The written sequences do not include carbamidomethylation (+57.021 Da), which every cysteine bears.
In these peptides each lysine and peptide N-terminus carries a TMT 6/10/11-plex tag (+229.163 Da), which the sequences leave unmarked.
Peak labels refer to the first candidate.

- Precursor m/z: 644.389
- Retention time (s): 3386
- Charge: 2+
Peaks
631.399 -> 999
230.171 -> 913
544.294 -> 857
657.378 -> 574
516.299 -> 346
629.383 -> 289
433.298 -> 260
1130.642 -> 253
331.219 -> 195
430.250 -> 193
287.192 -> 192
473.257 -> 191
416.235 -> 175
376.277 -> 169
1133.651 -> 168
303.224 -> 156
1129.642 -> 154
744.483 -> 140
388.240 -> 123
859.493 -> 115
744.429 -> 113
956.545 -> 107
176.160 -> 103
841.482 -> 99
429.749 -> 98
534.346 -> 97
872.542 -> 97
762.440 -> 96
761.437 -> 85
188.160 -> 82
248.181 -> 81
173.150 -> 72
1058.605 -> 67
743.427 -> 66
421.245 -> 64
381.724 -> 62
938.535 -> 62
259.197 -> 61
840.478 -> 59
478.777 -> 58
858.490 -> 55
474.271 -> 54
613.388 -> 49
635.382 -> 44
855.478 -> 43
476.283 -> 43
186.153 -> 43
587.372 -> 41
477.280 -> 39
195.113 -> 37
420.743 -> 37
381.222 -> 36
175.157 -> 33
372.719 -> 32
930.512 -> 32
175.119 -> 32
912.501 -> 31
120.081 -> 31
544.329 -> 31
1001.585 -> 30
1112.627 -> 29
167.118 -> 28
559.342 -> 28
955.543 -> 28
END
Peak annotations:
376.277	y1
433.298	y2
534.346	y3
631.399	y4
744.483	y5
872.542	y7
1001.585	y8
287.192	b1
416.235	b2
473.257	b3
544.294	b4
657.378	b5
855.478	b7
912.501	b8
613.388	y4-H2O
259.197	a1
388.240	a2
516.299	a4
629.383	a5
635.382	p-H2O^2
230.171	intact tag
Proposed peptide: GEGALPTGK
Confidence in the match: 99%
Modified residues: only the fixed ones
Monoisotopic mass: 1286.7600 Da
Intensity explained: 63%
Backbone bonds with an ion: 8 of 8
Source protein: Protein LYRIC (Mtdh, Q80WJ7)
Observed mass: 1286.763 Da

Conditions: The sample derives from Mus musculus. Sample conditions: material: spinal cord, Triton X-100 insoluble fraction; extract: 0.5% Triton X-100 insoluble fraction. The peptides result from digestion with trypsin. Which instrument? Orbitrap Fusion Lumos.